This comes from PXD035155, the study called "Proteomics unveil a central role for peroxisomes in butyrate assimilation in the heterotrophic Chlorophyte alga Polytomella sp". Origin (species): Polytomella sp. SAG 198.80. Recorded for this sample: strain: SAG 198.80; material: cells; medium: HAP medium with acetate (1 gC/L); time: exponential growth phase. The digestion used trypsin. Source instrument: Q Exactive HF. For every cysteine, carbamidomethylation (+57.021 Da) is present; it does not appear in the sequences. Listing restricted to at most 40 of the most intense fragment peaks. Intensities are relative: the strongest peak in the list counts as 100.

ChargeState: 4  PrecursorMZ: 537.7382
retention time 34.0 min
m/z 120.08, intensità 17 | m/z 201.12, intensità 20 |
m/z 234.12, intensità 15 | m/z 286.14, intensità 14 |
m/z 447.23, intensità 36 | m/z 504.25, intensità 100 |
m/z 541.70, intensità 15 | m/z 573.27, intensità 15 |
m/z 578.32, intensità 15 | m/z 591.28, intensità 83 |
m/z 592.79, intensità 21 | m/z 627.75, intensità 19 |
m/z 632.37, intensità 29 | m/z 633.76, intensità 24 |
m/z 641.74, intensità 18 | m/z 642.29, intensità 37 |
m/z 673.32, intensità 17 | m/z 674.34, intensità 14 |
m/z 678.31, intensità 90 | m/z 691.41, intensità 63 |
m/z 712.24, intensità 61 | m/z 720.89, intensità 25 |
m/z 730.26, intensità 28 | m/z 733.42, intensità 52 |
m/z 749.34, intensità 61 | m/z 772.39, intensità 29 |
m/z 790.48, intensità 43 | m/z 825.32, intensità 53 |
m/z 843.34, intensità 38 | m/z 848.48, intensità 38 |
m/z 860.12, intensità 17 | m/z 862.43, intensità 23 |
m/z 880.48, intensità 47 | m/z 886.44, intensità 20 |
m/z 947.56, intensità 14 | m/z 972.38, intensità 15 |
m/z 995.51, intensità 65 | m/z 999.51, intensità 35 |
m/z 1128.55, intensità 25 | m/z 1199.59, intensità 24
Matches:
1. EFGSIGDIENAEIASSGGQSR plus an aluminium ion in place of three protons (+23.958 Da), site not determined, probability 0.40
Ion assignments: 120.08 immonium F, 201.12 int(SI), 447.23 y4, 504.25 y5, 573.27 b6-18, 591.28 b6, 678.31 y7, 712.24 b7-18, 730.26 b7, 749.34 y8, 825.32 b8-18, 843.34 b8, 862.43 y9, 972.38 b9